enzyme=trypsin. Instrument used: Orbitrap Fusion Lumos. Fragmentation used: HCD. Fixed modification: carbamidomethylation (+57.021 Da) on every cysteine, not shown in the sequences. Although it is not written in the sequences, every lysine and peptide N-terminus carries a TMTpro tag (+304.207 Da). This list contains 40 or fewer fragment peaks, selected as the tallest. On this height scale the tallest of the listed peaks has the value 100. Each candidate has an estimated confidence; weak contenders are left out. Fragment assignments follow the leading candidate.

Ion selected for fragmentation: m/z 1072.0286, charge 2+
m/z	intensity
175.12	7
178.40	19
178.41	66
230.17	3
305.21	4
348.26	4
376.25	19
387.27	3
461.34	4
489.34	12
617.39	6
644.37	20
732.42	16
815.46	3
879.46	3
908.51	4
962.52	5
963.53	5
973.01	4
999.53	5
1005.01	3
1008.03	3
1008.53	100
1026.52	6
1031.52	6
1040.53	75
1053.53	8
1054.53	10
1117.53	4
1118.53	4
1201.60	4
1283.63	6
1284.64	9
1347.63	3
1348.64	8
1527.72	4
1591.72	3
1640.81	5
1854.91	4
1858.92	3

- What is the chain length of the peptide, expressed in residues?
  15 residues long.

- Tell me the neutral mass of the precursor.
  2142.043 Da, the result of (m/z minus 1.00728) times 2.

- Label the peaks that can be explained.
  * 644.37 = y5
* 376.25 = b1
* 732.42 = b4
* 489.34 = b2
* 1054.53 = y9-CH4SO isotope
* 1053.53 = y9-CH4SO
* 175.12 = y1
* 1026.52 = b6
* 617.39 = b3
* 963.53 = b6-CH4SO isotope
* 962.52 = b6-CH4SO
* 1118.53 = y9 isotope
* 1117.53 = y9
* 305.21 = tag ion
* 348.26 = a1
* 461.34 = a2
* 387.27 = y3
* 815.46 = b5-CH4SO
* 879.46 = b5
* 1347.63 = y11-CH4SO

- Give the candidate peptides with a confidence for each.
  AIQDM[+15.9949]FPNM[+15.9949]DQEVIR
Est. probability: 0.99

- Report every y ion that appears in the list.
  y1, y3, y5 and y9.

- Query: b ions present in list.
  b1, b2, b3, b4, b5 and b6.